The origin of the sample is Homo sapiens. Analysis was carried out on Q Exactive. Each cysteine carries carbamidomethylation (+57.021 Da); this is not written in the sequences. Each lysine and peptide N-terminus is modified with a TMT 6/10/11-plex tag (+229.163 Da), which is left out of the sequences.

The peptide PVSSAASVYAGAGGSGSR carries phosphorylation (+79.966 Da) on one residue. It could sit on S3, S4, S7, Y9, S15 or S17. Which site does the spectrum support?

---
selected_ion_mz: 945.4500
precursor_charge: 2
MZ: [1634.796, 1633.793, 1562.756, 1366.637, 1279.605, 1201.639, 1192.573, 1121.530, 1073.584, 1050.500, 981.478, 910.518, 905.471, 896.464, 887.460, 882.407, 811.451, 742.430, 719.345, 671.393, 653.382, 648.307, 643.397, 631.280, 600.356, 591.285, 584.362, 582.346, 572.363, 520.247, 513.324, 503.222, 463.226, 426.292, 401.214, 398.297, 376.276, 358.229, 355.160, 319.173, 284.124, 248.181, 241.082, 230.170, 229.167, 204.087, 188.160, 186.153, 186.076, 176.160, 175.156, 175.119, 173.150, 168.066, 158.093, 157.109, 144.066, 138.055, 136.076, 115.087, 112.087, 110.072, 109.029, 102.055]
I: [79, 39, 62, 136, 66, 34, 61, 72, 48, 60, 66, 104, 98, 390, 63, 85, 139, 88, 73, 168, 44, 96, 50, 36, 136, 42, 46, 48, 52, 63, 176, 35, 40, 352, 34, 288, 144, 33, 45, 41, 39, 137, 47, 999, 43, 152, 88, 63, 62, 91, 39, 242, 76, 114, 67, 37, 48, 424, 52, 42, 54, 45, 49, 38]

The modification lies on S7, hence PVSSAAS[Phospho]VYAGAGGSGSR. The signal assigned to y10 at 882.407 and y11 at 981.478 is compatible with S7 and not with Y9. For b4 at 600.356, b5 at 671.393 and b6 at 742.430, S7 gives a match and placement on S4 gives none. Take b3 at 513.324, b4 at 600.356 and b5 at 671.393: this evidence fits S7 and not S3.

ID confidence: very high
Ion assignments: 112.09: imm(R-NH3), 136.08: imm(Y), 157.11: y1-H2O, 158.09: y1-NH3, 175.12: y1, 230.17: cleaved tag, 319.17: y3, 398.30: a2, 426.29: b2, 463.23: y5, 503.22: y6-NH3, 513.32: b3, 520.25: y6, 572.36: a4, 582.35: b4-H2O, 591.29: y7, 600.36: b4, 631.28: y8-NH3, 643.40: a5, 648.31: y8, 653.38: b5-H2O, 671.39: b5, 719.35: y9, 742.43: b6, 811.45: b7-H3PO4, 882.41: y10, 896.46: parent-H3PO4^2, 910.52: b8-H3PO4, 981.48: y11, 1050.50: y12-H3PO4, 1073.58: b9-H3PO4, 1121.53: y13-H3PO4, 1192.57: y14-H3PO4, 1201.64: b11-H3PO4, 1279.61: y15-H3PO4, 1366.64: y16-H3PO4